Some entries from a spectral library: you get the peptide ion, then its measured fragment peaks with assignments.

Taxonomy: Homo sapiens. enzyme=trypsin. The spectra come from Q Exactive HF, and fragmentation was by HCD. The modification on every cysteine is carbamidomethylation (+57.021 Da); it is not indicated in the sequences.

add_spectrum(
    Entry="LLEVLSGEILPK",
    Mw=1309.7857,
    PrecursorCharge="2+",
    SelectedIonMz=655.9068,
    peaks={101.071: 140, 102.056: (238, "imm(E)"), 104.053: 126, 110.072: 277, 112.076: 456, 120.082: 700, 129.103: (536, "y1-18"), 130.065: 217, 130.086: (153, "y1-17"), 136.077: 356, 143.119: 227, 147.113: (309, "y1"), 159.094: 345, 173.128: 159, 175.120: 519, 177.101: 168, 183.148: 117, 185.165: 143, 187.072: 115, 199.107: 151, 199.181: (999, "a2"), 201.125: 339, 211.143: 146, 215.138: 124, 218.149: 110, 227.103: 255, 227.178: (609, "b2"), 229.118: 176, 231.080: 171, 243.138: 216, 244.169: (504, "y2"), 276.166: 152, 288.203: 117, 342.199: 145, 346.106: 274, 356.221: (488, "b3"), 357.242: 181, 387.186: 182, 417.143: 113, 455.293: (185, "b4"), 460.292: 190, 461.286: 135, 500.264: 124, 559.349: 153, 660.388: 148, 661.395: 155, 664.361: 176, 731.273: 114, 743.437: (472, "y7"), 744.411: 140, 779.406: 219, 780.414: 254, 820.427: 128, 821.417: 175, 822.434: 227, 823.425: 154, 856.513: (411, "y8"), 857.489: 176, 861.391: 142, 893.466: 172, 955.591: (209, "y9"), 956.553: 117, 1084.629: (301, "y10"), 1085.590: 156}
)
Chance of being right: 99%

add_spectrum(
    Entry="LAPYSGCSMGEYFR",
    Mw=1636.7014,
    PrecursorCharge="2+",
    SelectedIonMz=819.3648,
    peaks={120.082: (112, "imm(F)"), 129.103: 126, 136.076: (244, "imm(Y)"), 147.114: 76, 155.081: 62, 157.135: (130, "a2"), 169.098: 67, 175.120: (245, "y1"), 185.130: (88, "b2"), 187.073: 67, 201.126: 71, 217.083: 68, 230.117: 81, 233.130: 815, 244.094: 61, 244.167: 103, 249.091: 169, 261.125: 318, 266.159: 60, 300.158: 86, 302.157: 61, 330.152: 107, 348.159: (315, "internal PYS"), 446.238: 162, 463.223: 75, 485.254: (122, "y3"), 547.282: 98, 616.307: 130, 628.342: 90, 631.308: 66, 634.318: 312, 671.317: (211, "y5"), 672.335: 112, 708.299: 236, 718.295: (115, "y12-18(2+)"), 727.306: (505, "y12(2+)"), 727.798: 376, 728.283: 194, 730.381: 82, 747.404: 190, 791.406: 65, 802.367: (195, "y6"), 810.421: 72, 811.413: 86, 858.416: 65, 876.447: 193, 877.430: 83, 889.391: (243, "y7"), 890.405: 132, 947.486: 184, 966.491: 86, 1049.428: (155, "y8"), 1076.516: 110, 1081.520: 93, 1106.453: (406, "y9"), 1177.568: 124, 1191.625: 77, 1193.486: (999, "y10"), 1194.471: 565, 1356.532: (304, "y11"), 1357.555: 197, 1358.541: 97, 1453.687: 150, 1454.581: 156}
)
Chance of being right: 99%

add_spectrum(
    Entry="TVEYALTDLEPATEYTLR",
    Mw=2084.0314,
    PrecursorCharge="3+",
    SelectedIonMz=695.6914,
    peaks={147.114: 229, 169.098: 160, 171.113: 144, 173.129: (442, "a2"), 175.119: (388, "y1"), 181.098: 251, 183.150: 139, 197.129: 185, 201.124: (388, "b2"), 215.138: 128, 229.120: 150, 241.083: 186, 249.163: 240, 258.105: 213, 259.093: 128, 277.156: 131, 294.180: 137, 306.120: 142, 318.183: 289, 330.168: (142, "b3"), 353.183: 427, 354.181: 151, 377.193: 150, 423.231: 277, 431.260: 143, 440.265: 862, 441.263: 206, 475.752: (234, "y8(2+)"), 482.225: 210, 536.300: 154, 552.305: 185, 553.349: 207, 564.269: (158, "b5"), 565.286: 137, 614.339: 163, 624.385: 271, 627.395: 212, 638.352: 134, 659.332: 133, 678.367: 132, 681.357: (195, "y5"), 686.369: 139, 686.887: 835, 687.870: 249, 743.391: 131, 753.415: 181, 782.405: (318, "y6"), 783.396: 142, 810.426: 160, 832.403: 140, 845.455: 197, 853.450: (263, "y7"), 854.457: 294, 856.473: 196, 893.421: (141, "b8"), 933.487: 195, 934.477: 136, 950.495: (999, "y8"), 958.538: 205, 984.584: 239, 985.550: 145, 1071.618: 128, 1084.668: 234, 1275.689: 188}
)
Chance of being right: 99%

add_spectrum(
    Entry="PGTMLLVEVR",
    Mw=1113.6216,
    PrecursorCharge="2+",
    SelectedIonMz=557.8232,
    peaks={84.046: (125, "imm(E-18)"), 84.082: 129, 86.097: (999, "imm(L/I)"), 88.040: 52, 101.071: 139, 102.056: (113, "imm(E)"), 104.054: (120, "imm(M)"), 110.072: 92, 120.081: 284, 127.088: (66, "a2"), 129.103: 151, 130.087: 76, 136.076: 251, 141.103: 48, 143.118: 92, 147.113: 149, 155.082: (142, "b2"), 156.078: 96, 157.134: 78, 159.092: 48, 169.134: 95, 175.120: (175, "y1"), 185.129: 58, 186.126: 71, 187.146: 236, 197.129: 49, 199.183: 98, 201.124: 56, 212.104: 110, 215.141: 138, 227.177: 109, 228.135: (52, "a3"), 230.113: 45, 233.133: 209, 238.120: (45, "b3-18"), 256.129: (106, "b3"), 261.128: 111, 274.189: (98, "y2"), 319.140: 57, 325.187: 49, 342.180: 45, 374.215: 116, 387.175: (48, "b4"), 388.214: 52, 422.240: 45, 455.265: 67, 491.281: 49, 502.300: (88, "y4"), 529.283: 79, 540.315: 68, 615.393: (169, "y5"), 638.347: 50, 658.385: 56, 728.472: (142, "y6"), 740.382: 76, 767.409: 73, 768.402: 86, 787.437: 124, 859.508: (89, "y7"), 900.524: 115, 901.511: 59, 960.566: (58, "y8"), 1017.589: (141, "y9"), 1018.574: 80}
)
Chance of being right: 99%